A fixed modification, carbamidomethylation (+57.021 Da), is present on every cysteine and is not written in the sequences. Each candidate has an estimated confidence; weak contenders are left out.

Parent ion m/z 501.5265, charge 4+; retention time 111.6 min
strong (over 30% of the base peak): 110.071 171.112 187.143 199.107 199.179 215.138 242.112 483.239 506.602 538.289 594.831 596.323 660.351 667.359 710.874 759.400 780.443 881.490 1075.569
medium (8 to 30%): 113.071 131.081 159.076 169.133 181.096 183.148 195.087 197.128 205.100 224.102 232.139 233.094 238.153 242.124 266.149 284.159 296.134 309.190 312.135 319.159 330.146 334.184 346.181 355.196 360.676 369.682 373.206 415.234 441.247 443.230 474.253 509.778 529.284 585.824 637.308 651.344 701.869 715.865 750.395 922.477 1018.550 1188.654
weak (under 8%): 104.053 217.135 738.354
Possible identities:
1. ASTIIPTMIGHTIAIHNGR: 99%
Modified residues: none
Molecular formula: C87H147N27O25S
Calculated mass: 2002.0782 Da
Matched intensity: 85%
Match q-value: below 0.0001
Observed mass: 2002.077 Da
Stretches of unproven order: A1-S2, T3-I4, G18-R19
What each peak is: {"232.139": "y2", "346.181": "y3", "483.239": "y4", "242.124": "y4++", "596.323": "y5", "667.359": "y6", "334.184": "y6++", "780.443": "y7", "881.490": "y8", "441.247": "y8++", "1018.550": "y9", "509.778": "y9++", "1075.569": "y10", "538.289": "y10++", "1188.654": "y11", "594.831": "y11++", "660.351": "y12++", "710.874": "y13++", "474.253": "y13+++", "759.400": "y14++", "506.602": "y14+++", "159.076": "b2", "373.206": "b4", "529.284": "y10-H2O++", "585.824": "y11-H2O++", "651.344": "y12-H2O++", "701.869": "y13-H2O++", "750.395": "y14-H2O++", "242.112": "b3-H2O", "355.196": "b4-H2O", "131.081": "a2", "171.112": "int. IG", "181.096": "int. PT-H2O", "187.143": "int. TI-CO", "195.087": "int. GH", "197.128": "int. TI-H2O", "199.107": "int. PT", "205.100": "int. TM-CO", "215.138": "int. TI", "233.094": "int. TM", "296.134": "int. GHT", "312.135": "int. PTM-H2O", "330.146": "int. PTM", "443.230": "int. IPTM", "637.308": "int. PTMIGH", "104.053": "imm M", "110.071": "imm H"}

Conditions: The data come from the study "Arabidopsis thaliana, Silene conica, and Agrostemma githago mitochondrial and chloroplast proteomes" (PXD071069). Conditions of this sample: organism: Arabidopsis thaliana; strain: Col-0; material: purified chloroplasts from rosette leaves; time: about 9 weeks after sowing; medium: potting mix, short day (10 h light); extract: PreOmics iST lysis, S-trap tryptic digest. For digestion, trypsin was used. Spectra were acquired by HCD fragmentation; the instrument was Q Exactive HF.